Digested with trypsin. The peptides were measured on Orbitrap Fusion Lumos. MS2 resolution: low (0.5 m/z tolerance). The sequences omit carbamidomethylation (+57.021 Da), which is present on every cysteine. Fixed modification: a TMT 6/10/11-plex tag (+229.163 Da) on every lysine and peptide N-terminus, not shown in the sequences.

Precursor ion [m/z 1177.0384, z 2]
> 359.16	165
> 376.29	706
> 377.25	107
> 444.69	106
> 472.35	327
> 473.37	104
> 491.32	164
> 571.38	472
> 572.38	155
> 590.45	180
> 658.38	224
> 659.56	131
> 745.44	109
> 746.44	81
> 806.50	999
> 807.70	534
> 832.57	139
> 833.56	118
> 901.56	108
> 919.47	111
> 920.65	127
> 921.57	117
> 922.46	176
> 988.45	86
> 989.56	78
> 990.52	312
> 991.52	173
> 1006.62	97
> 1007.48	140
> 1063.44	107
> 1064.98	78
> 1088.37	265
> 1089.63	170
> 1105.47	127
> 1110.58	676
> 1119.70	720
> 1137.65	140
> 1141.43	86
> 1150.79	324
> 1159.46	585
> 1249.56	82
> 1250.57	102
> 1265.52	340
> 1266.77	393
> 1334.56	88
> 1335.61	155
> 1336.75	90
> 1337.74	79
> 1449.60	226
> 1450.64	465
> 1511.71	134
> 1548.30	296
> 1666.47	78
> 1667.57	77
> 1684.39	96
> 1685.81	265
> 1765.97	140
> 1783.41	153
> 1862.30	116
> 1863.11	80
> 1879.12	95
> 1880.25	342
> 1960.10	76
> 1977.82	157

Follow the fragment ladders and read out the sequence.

The precursor has m/z 1177.0384 and charge 2+, which gives a neutral mass of 2352.062 Da.

Stepping through the y ions from the C-terminus, beginning from water plus a proton (19.018):
y1 376.29: +357.27 = K(+229.16)
y2 491.32: +115.03 = D
y3 590.45: +99.13 = V
y5 806.50: +216.05 = a gap (could be D + T, or E + S, in either order)
y? 1088.37: +281.87 = an unread stretch
Step from the last y ion to MH+: 1264.70 = an unread stretch

b series | from N-terminus | start H+ (1.007):
b1 359.16: +358.15 = E with the terminal +229.16
b2 472.35: +113.19 = L/I
b3 571.38: +99.03 = V
b4 658.38: +87.00 = S
b5 745.44: +87.06 = S
b6 832.57: +87.13 = S
b7 919.47: +86.90 = S
b8 1006.62: +87.15 = S
b9 1063.44: +56.82 = G
b10 1150.79: +87.35 = S
b11 1265.52: +114.73 = D
b? 1977.82: +712.30 = an unread stretch
From the final b ion to the full peptide (MH+, water subtracted): 357.24 = K(+229.16)

Result: ELVSSSSSGSD[281.87][216.05]VDK, incomplete where a mass is shown. L = Leu or Ile.

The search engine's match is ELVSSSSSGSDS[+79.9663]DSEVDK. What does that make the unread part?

281.87 Da is S[+79.9663]D, whose residues add up to 282.025.
216.05 Da is SE, whose residues add up to 216.075.
Total: 2352.062 Da calculated, 2352.062 Da from the precursor.

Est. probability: 95%
Matched peaks: 376.29: y1, 491.32: y2, 590.45: y3, 806.50: y5, 1088.37: y7, 359.16: b1, 472.35: b2, 571.38: b3, 658.38: b4, 745.44: b5, 832.57: b6, 919.47: b7, 1006.62: b8, 1063.44: b9, 1150.79: b10, 1265.52: b11, 1977.82: b17, 990.52: y7-H3PO4, 1105.47: y8-H3PO4, 1249.56: y10-H3PO4, 901.56: b7-H2O, 988.45: b8-H2O, 1334.56: b12-H3PO4, 1449.60: b13-H3PO4, 377.25: y1 13C, 473.37: b2 13C, 807.70: y5 13C, 991.52: y7-H3PO4 13C